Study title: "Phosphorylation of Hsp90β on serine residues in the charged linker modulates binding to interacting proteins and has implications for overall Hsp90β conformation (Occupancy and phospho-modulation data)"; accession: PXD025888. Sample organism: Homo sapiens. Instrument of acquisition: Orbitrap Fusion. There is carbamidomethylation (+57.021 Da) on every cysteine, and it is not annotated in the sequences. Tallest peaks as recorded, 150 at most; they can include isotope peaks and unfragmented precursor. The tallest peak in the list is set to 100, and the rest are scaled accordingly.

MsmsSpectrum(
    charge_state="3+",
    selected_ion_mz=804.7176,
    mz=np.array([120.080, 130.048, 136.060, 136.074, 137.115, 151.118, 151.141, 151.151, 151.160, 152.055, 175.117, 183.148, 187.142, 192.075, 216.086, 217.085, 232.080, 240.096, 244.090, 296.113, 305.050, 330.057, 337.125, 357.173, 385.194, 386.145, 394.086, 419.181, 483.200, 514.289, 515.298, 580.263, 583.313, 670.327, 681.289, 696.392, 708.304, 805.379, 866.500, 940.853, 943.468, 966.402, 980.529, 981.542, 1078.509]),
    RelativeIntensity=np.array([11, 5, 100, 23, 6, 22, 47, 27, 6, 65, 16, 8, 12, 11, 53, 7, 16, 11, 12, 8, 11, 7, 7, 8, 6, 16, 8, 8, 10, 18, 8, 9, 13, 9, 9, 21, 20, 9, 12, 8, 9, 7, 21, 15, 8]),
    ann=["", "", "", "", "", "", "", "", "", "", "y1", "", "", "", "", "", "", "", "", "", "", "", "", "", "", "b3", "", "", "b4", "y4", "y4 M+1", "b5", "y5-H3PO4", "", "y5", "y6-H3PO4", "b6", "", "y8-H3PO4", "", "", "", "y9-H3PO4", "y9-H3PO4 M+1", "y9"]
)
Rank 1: CPQPPQEQQQLNGLIS[+79.9663]PELR (99%)
Modified residues: phosphorylation on S16
Theoretical neutral mass: 2411.1305 Da
Share of listed intensity explained: 26%
Cleavages seen: 8 of 19
Source protein: N-alpha-acetyltransferase 30 (NAA30, Q147X3)
Neutral mass: 2411.131 Da